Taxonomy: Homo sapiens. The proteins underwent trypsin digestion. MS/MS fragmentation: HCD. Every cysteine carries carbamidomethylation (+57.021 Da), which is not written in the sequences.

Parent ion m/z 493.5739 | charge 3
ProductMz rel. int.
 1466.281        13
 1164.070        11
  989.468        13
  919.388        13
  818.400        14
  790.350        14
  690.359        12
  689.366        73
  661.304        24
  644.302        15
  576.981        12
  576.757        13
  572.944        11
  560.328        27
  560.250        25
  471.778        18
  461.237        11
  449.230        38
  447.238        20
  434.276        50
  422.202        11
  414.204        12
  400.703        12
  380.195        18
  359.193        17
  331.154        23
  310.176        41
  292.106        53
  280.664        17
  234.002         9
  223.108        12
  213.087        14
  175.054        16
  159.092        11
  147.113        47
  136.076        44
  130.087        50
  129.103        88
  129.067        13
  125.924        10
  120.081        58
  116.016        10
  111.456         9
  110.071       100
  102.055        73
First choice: [Carbamyl]-MRTQTEELHYK
Estimated confidence: secure, 99%
Other candidates: none
PTMs: carbamylation on the N-terminus | Elemental formula: C62H99N19O21S | Monoisotopic mass: 1477.6984 Da | Precursor mass error: +1.0 ppm | Matched intensity: 61% | Precursor neutral mass: 1477.700 Da
Assignments:
147.11: y1
310.18: y2
447.24: y3
560.33: y4
280.66: y4²⁺
689.37: y5
818.40: y6
175.05: b1
331.15: b2
661.30: b5
790.35: b6
919.39: b7
129.10: y1-H2O
130.09: y1-NH3
400.70: y6-H2O²⁺
576.76: b9-NH3²⁺
380.20: ELH internal
102.06: immonium E
110.07: immonium H
136.08: immonium Y